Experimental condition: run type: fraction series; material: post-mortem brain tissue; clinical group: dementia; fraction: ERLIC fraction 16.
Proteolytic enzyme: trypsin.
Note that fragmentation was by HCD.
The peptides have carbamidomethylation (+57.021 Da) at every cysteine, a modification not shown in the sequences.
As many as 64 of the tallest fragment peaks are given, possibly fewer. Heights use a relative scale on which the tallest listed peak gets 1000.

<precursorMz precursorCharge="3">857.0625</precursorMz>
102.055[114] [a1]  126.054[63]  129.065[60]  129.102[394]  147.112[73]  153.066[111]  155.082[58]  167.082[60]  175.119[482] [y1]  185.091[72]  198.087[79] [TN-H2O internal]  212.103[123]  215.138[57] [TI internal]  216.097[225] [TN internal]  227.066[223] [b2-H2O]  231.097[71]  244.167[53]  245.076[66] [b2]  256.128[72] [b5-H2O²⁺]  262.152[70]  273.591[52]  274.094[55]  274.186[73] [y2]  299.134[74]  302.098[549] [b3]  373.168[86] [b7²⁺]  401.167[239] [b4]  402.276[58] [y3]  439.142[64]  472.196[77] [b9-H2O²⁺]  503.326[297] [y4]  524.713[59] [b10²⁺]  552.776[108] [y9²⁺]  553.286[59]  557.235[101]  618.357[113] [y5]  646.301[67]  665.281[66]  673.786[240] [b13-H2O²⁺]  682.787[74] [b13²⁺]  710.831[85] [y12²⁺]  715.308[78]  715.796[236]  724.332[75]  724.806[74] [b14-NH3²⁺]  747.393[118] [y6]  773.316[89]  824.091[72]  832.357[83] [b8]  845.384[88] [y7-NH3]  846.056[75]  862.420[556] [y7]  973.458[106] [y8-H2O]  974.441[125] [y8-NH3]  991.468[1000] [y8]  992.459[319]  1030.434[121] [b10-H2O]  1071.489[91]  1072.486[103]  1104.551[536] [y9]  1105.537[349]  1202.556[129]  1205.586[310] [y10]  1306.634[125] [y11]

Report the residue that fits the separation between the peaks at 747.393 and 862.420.
Peak-to-peak difference 115.027; matches aspartate (D), residue mass 115.027.

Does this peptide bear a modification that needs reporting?
Yes, specifically acetylation on the N-terminus.

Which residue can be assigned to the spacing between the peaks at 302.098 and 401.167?
A difference of 99.069 is observed; it matches valine (V), residue mass 99.068.

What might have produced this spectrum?
(ac)-SDGVKESSESTNTTIEDEDTKVR - confident

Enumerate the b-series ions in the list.
b2, b3, b4, b7, b8, b10 and b13.